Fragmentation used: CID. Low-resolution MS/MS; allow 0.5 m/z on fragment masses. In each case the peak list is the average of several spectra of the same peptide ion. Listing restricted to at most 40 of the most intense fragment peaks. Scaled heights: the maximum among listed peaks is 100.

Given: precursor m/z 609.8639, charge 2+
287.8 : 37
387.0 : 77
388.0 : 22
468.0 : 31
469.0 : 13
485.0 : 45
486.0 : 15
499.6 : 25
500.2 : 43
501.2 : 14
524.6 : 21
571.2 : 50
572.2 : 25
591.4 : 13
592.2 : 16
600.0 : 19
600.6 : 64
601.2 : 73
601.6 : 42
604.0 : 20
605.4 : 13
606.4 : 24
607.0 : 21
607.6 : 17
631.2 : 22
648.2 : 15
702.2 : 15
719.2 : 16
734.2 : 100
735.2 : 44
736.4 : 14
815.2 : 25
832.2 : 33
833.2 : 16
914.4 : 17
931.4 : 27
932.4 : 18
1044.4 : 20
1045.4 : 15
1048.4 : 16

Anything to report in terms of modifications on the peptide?
The answer is no.

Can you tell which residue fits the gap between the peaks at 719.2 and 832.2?
That is a gap of 113.0, so it matches leucine or isoleucine (L/I) (residue mass 113.1).

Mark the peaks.
m/z 287.8: y2 +LR
m/z 387.0: y3 +V
m/z 500.2: y4 +L
m/z 571.2: y5 +A
m/z 734.2: y6 +Y
m/z 1048.4: y9 +SNL
m/z 524.6: y9++
m/z 485.0: b5
m/z 648.2: b6 +Y
m/z 719.2: b7 +A
m/z 832.2: b8 +L
m/z 931.4: b9 +V
m/z 1044.4: b10 +L
m/z 468.0: b5-NH3
m/z 702.2: b7-NH3
m/z 815.2: b8-NH3
m/z 600.6: parent-H2O++
m/z 388.0: y3 M+1
m/z 469.0: b5-NH3 M+1
m/z 486.0: b5 M+1
m/z 501.2: y4 M+1
m/z 572.2: y5 M+1
m/z 735.2: y6 M+1
m/z 833.2: b8 M+1
m/z 932.4: b9 M+1
m/z 1045.4: b10 M+1

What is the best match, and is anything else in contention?
- GLSNLYALVLR	0.99